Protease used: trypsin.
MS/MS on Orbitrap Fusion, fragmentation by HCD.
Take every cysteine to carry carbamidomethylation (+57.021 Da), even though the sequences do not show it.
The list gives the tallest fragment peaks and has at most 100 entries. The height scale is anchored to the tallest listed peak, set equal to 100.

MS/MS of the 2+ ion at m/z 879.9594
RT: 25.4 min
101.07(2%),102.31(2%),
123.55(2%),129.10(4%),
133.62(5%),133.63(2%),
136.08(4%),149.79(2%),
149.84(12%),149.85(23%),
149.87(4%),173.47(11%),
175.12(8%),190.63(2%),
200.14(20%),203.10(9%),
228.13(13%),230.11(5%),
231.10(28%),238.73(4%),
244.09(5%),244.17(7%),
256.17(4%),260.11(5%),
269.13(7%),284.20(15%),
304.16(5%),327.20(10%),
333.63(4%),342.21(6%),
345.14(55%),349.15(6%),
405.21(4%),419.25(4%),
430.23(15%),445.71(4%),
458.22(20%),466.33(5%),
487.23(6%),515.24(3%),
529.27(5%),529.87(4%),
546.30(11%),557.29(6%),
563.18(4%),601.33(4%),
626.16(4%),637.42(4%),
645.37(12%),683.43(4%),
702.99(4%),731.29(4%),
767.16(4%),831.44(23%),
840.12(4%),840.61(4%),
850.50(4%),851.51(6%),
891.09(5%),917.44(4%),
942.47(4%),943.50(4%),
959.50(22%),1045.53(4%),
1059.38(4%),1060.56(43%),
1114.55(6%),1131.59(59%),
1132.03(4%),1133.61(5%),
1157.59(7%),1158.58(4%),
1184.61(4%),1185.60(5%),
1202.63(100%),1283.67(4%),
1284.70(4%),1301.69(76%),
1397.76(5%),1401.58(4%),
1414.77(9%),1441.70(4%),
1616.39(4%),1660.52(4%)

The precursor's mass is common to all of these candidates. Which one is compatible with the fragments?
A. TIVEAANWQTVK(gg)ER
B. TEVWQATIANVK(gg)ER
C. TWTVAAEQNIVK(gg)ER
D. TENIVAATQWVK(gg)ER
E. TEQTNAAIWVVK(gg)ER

Final answer: D, TENIVAATQWVK(gg)ER.

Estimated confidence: very high
Labelled peaks: 101.07: immonium Q | 175.12: y1 | 200.14: int NI-CO | 203.10: a2 | 228.13: int NI | 230.11: int TQ | 231.10: b2 | 244.09: int EN | 284.20: int IVA | 304.16: y2 | 327.20: int NIV | 345.14: b3 | 430.23: a4 | 458.22: b4 | 487.23: int ATQW | 529.27: y3-NH3 | 546.30: y3 | 557.29: b5 | 645.37: y4 | 831.44: y5 | 942.47: y6-NH3 | 959.50: y6 | 1060.56: y7 | 1114.55: b10 | 1131.59: y8 | 1184.61: y9-H2O | 1185.60: y9-NH3 | 1202.63: y9 | 1283.67: y10-H2O | 1301.69: y10 | 1397.76: y11-NH3 | 1414.77: y11